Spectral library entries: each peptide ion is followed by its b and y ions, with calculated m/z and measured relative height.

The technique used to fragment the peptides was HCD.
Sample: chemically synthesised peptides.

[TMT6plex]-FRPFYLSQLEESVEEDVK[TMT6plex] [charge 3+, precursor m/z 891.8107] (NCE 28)
1405.726(7) [y10]
1292.642(13) [y9]
1268.699(6) [b8]
1163.599(21) [y8]
1100.044(41) [b16²⁺]
1042.531(22) [b15²⁺]
1034.557(34) [y7]
978.009(53) [b14²⁺]
947.525(22) [y6]
913.488(40) [b13²⁺]
863.954(100) [b12²⁺]
848.456(79) [y5]
820.438(80) [b11²⁺]
755.916(58) [b10²⁺]
719.414(52) [y4]
691.395(36) [b9²⁺]
634.853(37) [b8²⁺]
590.371(28) [y3]
582.303(4) [y8²⁺]
570.824(5) [b7²⁺]
533.340(4) [b2]
527.308(4) [b6²⁺]
475.344(47) [y2]
376.276(48) [y1]

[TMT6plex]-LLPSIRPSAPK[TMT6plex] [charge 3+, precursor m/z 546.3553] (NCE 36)
1181.720(8) [y9]
1164.730(3) [b9]
909.608(2) [b6]
753.507(17) [b5]
728.450(100) [y5]
647.906(54) [y10²⁺]
640.423(57) [b4]
631.398(19) [y4]
591.364(85) [y9²⁺]
582.869(16) [b9²⁺]
553.391(2) [b3]
547.350(6) [b8²⁺]
544.366(18) [y3]
542.837(2) [y8²⁺]
499.321(7) [y7²⁺]
473.328(87) [y2]
456.338(82) [b2]
455.308(77) [b6²⁺]
442.779(4) [y6²⁺]
376.276(13) [y1]
364.729(15) [y5²⁺]
343.254(63) [b1]
316.202(3) [y4²⁺]
272.686(2) [y3²⁺]
237.168(12) [y2²⁺]

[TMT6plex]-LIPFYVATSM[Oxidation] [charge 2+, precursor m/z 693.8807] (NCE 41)
1033.628(3) [b7]
962.591(10) [b6]
863.523(58) [b5]
700.460(77) [b4]
553.391(4) [b3]
456.338(100) [b2]
354.133(5) [y3]
343.254(67) [b1]
253.085(39) [y2]
166.053(58) [y1]

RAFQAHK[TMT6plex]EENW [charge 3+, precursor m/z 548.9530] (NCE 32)
1071.542(18) [y6]
934.483(59) [y5]
744.875(24) [y10²⁺]
720.881(100) [b10²⁺]
711.369(6) [b6]
663.859(77) [b9²⁺]
599.338(41) [b8²⁺]
574.310(82) [b5]
536.275(18) [y6²⁺]
534.817(88) [b7²⁺]
503.272(29) [b4]
375.214(6) [b3]
356.188(29) [b6²⁺]
319.140(35) [y2]
252.140(12) [b4²⁺]
205.097(29) [y1]

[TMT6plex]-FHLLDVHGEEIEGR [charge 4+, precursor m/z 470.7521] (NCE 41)
1140.528(1) [y10]
1025.501(1) [y9]
954.561(4) [b6]
926.433(8) [y8]
855.493(20) [b5]
789.374(48) [y7]
740.466(3) [b4]
732.352(9) [y6]
639.346(1) [b9²⁺]
627.382(13) [b3]
603.310(19) [y5]
574.824(3) [b8²⁺]
570.768(1) [y10²⁺]
546.314(2) [b7²⁺]
514.298(100) [b2]
477.784(4) [b6²⁺]
474.267(25) [y4]
463.720(26) [y8²⁺]
428.250(89) [b5²⁺]
426.566(2) [b9³⁺]
383.552(3) [b8³⁺]
377.239(100) [b1]
370.736(8) [b4²⁺]
364.545(7) [b7³⁺]
361.183(35) [y3]
314.194(27) [b3²⁺]
257.652(42) [b2²⁺]
232.140(73) [y2]
175.119(27) [y1]